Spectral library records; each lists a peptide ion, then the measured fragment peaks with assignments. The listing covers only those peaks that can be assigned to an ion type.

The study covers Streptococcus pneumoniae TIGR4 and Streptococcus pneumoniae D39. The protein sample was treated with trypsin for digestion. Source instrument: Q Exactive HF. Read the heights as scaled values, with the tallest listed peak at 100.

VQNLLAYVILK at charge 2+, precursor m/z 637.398
147.113 37 y1
200.136 21 a2
211.107 40 b2-NH3
228.135 100 b2
334.174 28 AYV internal
341.215 19 NLL internal
342.172 33 b3
373.278 30 y3
412.257 34 NLLA internal
706.449 37 y6
819.529 26 y7
Confidence in the match: firm, 99%

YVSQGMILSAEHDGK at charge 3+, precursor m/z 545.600
129.102 9 y1-H2O
130.087 5 y1-NH3
136.076 100 imm. Y
147.113 5 y1
189.069 3 GM internal
204.135 8 y2
216.098 15 SQ internal
235.144 65 a2
245.131 4 b2-H2O
253.094 9 HD internal
263.139 8 b2
273.119 25 SQG internal
302.155 5 GMI internal
317.129 3 QGM internal
319.159 8 y3
404.160 5 SQGM internal
425.178 3 SAEH internal
438.212 5 y4-H2O
456.221 19 y4
567.251 3 y5-H2O
585.264 6 y5
648.285 3 b6-H2O
656.297 8 y6
725.318 4 y7-H2O
743.336 30 y7
838.393 4 y8-H2O
856.419 25 y8
969.497 12 y9
1157.553 8 y11
Confidence in the match: firm, 99%